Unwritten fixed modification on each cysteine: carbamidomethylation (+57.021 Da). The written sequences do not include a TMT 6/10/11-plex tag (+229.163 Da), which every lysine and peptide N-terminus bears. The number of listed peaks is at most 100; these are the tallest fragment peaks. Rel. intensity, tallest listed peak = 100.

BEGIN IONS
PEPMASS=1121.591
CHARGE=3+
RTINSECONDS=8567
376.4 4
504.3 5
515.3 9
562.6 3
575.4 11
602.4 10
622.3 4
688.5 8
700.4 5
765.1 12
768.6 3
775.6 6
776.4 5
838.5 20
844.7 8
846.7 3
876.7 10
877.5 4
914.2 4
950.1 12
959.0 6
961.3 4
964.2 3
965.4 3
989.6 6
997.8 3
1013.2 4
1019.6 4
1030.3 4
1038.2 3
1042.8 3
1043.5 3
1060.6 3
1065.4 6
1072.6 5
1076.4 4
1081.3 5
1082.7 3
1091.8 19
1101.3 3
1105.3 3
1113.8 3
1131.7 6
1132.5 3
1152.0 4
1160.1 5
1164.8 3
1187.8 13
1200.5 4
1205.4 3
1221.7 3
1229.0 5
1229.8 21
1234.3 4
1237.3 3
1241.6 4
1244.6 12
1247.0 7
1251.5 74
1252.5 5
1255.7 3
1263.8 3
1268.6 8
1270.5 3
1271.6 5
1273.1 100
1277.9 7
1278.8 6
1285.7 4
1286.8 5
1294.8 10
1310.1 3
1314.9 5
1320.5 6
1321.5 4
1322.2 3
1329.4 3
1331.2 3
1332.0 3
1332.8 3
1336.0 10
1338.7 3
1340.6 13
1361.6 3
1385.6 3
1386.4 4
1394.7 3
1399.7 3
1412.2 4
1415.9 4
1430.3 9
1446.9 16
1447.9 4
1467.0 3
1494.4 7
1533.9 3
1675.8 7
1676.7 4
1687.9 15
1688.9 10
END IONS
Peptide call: TLEEGHDFIQEFPGSPAFAALTSIAQK
Match probability: 99%
Mods: only the fixed ones
Formula: C148[13C]8H238N34[15N]2O46
Bonds covered: 17 of 26
From protein: Cytosolic Fe-S cluster assembly factor NUBP2 (NUBP2, Q9Y5Y2)
Protein positions: 235-261
Species: Homo sapiens
Order not fixed by the main ion series: T1-E4, G5-H6, D7-I9, P13-G14, P16-F18
Peak labels: y_1 (376.4), y_2 (504.3), y_3 (575.4), y_4 (688.5), y_5 (775.6), y_6 (876.7), y_7 (989.6), y_8 (1060.6), y_9 (1131.7), y_12 (1446.9), y_13 (1533.9), y_15 (1687.9), y_21^2 (1234.3), y_23^2 (1331.2), b_9 (1271.6), b_10 (1399.7), b_11^2 (765.1), b_12 (1675.8), b_12^2 (838.5), b_15^2 (959.0), b_19^2 (1152.0), b_20^2 (1187.8), b_21^2 (1244.6), b_22^2 (1294.8), b_24^2 (1394.7), b_25^2 (1430.3), b_26^2 (1494.4), b_15-H2O^2 (950.1), y_6 M+1 (877.5), y_9 M+1 (1132.5), y_12 M+1 (1447.9), b_12 M+1 (1676.7), y_15 M+1 (1688.9)

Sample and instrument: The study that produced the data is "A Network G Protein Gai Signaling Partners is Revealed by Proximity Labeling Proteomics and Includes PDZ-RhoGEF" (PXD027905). The sample was prepared from Homo sapiens. Protein digestion was performed with trypsin. Recorded with CID fragmentation (instrument: Orbitrap Fusion). Expect fragment mass errors of up to 0.5 m/z.